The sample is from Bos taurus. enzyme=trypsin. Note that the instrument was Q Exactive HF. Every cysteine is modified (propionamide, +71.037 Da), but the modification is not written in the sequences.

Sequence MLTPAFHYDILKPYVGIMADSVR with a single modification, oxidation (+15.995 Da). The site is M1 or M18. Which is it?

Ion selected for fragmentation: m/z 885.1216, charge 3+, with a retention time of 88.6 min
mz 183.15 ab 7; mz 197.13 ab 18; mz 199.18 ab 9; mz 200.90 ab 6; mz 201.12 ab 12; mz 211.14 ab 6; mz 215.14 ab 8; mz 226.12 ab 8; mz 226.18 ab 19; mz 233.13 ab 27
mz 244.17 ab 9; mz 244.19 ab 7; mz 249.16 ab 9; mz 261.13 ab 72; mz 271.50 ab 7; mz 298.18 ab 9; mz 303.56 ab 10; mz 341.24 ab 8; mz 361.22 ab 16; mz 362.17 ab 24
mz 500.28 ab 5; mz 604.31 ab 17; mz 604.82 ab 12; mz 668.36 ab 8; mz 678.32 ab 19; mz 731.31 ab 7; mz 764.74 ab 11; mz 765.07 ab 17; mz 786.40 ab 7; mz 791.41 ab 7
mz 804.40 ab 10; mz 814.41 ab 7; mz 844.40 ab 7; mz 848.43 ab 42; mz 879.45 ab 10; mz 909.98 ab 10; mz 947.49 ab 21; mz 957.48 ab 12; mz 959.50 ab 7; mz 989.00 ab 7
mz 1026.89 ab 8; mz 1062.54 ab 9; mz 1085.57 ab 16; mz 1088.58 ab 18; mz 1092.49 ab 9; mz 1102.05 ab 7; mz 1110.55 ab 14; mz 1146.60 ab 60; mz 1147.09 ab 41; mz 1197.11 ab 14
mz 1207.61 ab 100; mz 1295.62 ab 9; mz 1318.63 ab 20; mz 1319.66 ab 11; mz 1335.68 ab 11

For b2 at 261.13, y20++ at 1146.60 and y11 at 1207.61, M1 gives a match and placement on M18 gives none. M(ox)LTPAFHYDILKPYVGIMADSVR, with M1 as the site.

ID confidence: firm
Labelled peaks: b2-CH4SO = 197.13; internal LT = 215.14; a2 = 233.13; b2 = 261.13; b3-CH4SO = 298.18; y3 = 361.22; b3 = 362.17; y11++ = 604.31; y12++ = 668.36; y6 = 678.32; internal PAFHYD = 731.31; y20+++ = 764.74; y20+++ isotope = 765.07; y7 = 791.41; b7 = 814.41; y8 = 848.43; precursor-NH3+++ = 879.45; y9 = 947.49; y17++ = 989.00; y18++ = 1062.54; b9 = 1092.49; y10 = 1110.55; y20++ = 1146.60; b20++ = 1147.09; y21++ = 1197.11; y11 = 1207.61; b11 = 1318.63